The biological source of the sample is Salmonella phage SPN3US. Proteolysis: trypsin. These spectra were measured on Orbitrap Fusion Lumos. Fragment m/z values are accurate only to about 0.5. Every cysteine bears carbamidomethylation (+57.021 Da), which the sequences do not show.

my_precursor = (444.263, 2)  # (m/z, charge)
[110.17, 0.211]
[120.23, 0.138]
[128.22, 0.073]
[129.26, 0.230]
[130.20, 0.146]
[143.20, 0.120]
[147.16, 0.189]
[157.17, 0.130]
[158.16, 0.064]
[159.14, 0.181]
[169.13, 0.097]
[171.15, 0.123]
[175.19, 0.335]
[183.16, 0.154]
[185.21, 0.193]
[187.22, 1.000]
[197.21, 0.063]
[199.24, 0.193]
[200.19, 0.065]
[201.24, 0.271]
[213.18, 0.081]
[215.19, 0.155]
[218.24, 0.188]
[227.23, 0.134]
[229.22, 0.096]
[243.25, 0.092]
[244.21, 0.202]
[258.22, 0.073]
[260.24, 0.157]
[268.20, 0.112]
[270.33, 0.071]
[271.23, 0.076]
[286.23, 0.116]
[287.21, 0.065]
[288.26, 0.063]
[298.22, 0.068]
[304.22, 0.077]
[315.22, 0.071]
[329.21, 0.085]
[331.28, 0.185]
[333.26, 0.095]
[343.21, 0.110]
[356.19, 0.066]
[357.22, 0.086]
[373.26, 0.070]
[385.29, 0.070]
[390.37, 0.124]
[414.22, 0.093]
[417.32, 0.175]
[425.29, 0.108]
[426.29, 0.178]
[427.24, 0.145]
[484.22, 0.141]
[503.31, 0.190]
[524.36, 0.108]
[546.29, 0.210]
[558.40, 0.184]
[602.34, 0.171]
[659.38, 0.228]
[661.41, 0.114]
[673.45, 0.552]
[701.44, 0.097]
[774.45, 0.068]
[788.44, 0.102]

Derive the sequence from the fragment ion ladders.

The 2+ precursor at m/z 444.263 corresponds to a neutral mass of 886.511 Da.

The y-ion series, read from the C-terminus, with a start of 19.018 (water plus a proton):
y1 147.16: +128.14 = K/Q
y2 218.24: +71.08 = A
y3 333.26: +115.02 = D
y5 503.31: +170.05 = a gap, perhaps A + V, or G + L/I
y6 602.34: +99.03 = V
y7 701.44: +99.10 = V
y8 788.44: +87.00 = S
The whole peptide (MH+) lies 99.08 above the last y ion, matching V

The b series goes from the N-terminus, and its starting value is a proton (1.007):
b? 187.22: +186.21 = a gap, perhaps W, or A + D, or E + G, or S + V
b? 286.23: +99.01 = V
b? 385.29: +99.06 = V

That gives VSVV[170.05 Da]DA(K/Q); these steps do not settle the rest.

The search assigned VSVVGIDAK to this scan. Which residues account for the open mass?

170.05: GI, 170.106 by calculation
The peptide's calculated mass is 886.512 Da.

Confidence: 0.99
Peak labels:
  147.16 y1+
  159.14 a2+
  169.13 b2-H2O+
  187.22 b2+
  218.24 y2+
  258.22 a3+
  268.20 b3-H2O+
  286.23 b3+
  315.22 y3-H2O+
  333.26 y3+
  385.29 b4+
  503.31 y5+
  602.34 y6+
  701.44 y7+
  788.44 y8+